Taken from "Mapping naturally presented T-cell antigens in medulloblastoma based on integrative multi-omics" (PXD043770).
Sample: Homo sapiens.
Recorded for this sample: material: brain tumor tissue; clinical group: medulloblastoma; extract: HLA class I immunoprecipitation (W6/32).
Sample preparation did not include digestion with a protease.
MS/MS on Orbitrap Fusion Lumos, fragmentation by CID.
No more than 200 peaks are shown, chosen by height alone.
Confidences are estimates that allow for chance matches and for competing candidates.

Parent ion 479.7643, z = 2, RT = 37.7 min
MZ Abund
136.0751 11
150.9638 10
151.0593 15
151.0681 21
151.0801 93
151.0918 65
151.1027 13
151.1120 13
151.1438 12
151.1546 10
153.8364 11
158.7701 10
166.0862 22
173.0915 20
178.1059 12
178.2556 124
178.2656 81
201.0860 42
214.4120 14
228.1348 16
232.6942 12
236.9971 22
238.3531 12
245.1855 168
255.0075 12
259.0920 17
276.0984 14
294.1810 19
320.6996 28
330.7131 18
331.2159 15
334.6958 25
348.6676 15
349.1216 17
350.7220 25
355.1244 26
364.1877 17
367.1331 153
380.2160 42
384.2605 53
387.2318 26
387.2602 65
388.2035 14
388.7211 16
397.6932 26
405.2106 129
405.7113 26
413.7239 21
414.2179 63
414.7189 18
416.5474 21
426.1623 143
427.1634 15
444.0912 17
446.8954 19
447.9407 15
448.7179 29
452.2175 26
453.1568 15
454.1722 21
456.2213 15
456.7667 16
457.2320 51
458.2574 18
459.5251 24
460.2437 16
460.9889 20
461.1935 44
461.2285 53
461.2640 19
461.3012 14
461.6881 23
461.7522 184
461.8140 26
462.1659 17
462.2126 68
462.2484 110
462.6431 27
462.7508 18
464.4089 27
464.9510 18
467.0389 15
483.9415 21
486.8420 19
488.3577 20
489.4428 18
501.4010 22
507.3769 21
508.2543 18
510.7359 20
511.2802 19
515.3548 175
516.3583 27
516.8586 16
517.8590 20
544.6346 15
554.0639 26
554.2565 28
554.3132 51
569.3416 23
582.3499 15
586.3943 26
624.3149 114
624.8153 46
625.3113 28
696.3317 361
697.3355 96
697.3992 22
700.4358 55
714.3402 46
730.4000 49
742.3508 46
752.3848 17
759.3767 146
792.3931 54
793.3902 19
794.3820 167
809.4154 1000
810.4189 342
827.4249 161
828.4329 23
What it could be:
  EENAKAALL (confidence 0.99)
Modifications: none | Calculated mass: 957.5131 Da | Precursor error: +1.0 ppm | Share of listed intensity explained: 50% | Bonds covered: 6 of 8 | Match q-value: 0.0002 | From protein: Paraneoplastic antigen Ma1 (PNMA1, Q8ND90) | Location: 58-66 | Species: Homo sapiens | Residues whose order the peaks leave open: none
Matched peaks:
  809.4154 b8-H2O
  696.3317 b7-H2O
  810.4189 b8-H2O 13C
  515.3548 y5
  245.1855 y2
  827.4249 b8
  426.1623 b4-H2O
  405.2106 b8-H2O++
  697.3355 b7-H2O 13C
  387.2602 y4
  414.2179 b8++
  700.4358 y7
  384.2605 internal KAAL
  714.3402 b7
  554.2565 b5-H2O
  516.3583 y5 13C
  586.3943 y6
  405.7113 b8-H2O++ 13C
  355.1244 b3-H2O
  350.7220 y7++
  828.4329 b8 13C
  414.7189 b8++ 13C
  259.0920 b2
  427.1634 b4-H2O 13C
  348.6676 b7-H2O++
Further peaks fit a co-eluting peptide: AEGIHTGQF [z=2] - y1 166.0862, b2 201.0860, y4 452.2175, b5 508.2543, y7 759.3767, b8 794.3820